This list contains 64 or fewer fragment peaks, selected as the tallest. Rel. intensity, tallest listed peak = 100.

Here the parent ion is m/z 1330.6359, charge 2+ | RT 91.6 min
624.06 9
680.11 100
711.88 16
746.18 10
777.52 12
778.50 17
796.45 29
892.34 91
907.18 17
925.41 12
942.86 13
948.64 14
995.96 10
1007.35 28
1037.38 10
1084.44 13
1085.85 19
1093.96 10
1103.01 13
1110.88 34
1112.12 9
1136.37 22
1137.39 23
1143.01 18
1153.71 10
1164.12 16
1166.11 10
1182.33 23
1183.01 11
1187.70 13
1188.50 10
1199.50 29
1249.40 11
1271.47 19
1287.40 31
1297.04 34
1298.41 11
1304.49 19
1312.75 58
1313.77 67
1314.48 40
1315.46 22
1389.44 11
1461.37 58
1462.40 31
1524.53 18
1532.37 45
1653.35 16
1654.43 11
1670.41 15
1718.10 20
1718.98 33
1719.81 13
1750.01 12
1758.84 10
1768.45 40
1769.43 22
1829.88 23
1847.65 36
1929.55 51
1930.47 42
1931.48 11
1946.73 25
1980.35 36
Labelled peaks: 680.11 y6 | 892.34 y8 +PD | 1007.35 y9 +D | 1136.37 y10 +E | 1249.40 y11 +I | 1461.37 y13 +DP | 1532.37 y14 +A | 1718.98 y15 +W | 1847.65 y16 +E | 1946.73 y17 +V | 1199.50 b11 | 1314.48 b12 +D | 1524.53 b14 +PI | 1768.45 b16 +ED | 925.41 b9-NH3 | 1182.33 b11-NH3 | 1315.46 b12 isotope | 1462.40 y13 isotope | 1719.81 y15 isotope | 1769.43 b16 isotope
Leading candidate: VWGNVGTVEWADPIEDPDPEVMAK[Label:13C(6)]
Estimated probability: 99%
Modifications: a heavy SILAC label on K24
Elemental formula: C113[13C]6H176N28O39S
Theoretical neutral mass: 2659.2571 Da
Error: +0.0 ppm
Explained intensity: 45%
Cleavages seen: 11 of 23
Organism: Mus musculus
Precursor neutral mass: 2659.257 Da
Stretches of unproven order: V1-T7, P17-D18, P19-K24

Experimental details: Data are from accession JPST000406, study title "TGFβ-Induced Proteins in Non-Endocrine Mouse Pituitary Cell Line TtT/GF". Species sampled: Mus musculus. Conditions of this sample: strain: TtT/GF; material: cultured cells; silac mix: vehicle (light) and SB431542 TGFβ receptor I inhibitor (heavy); fraction: fraction 1. Digestion protease: trypsin. Mass spectrometer used: LTQ Orbitrap. Fragment tolerance: 0.5 m/z.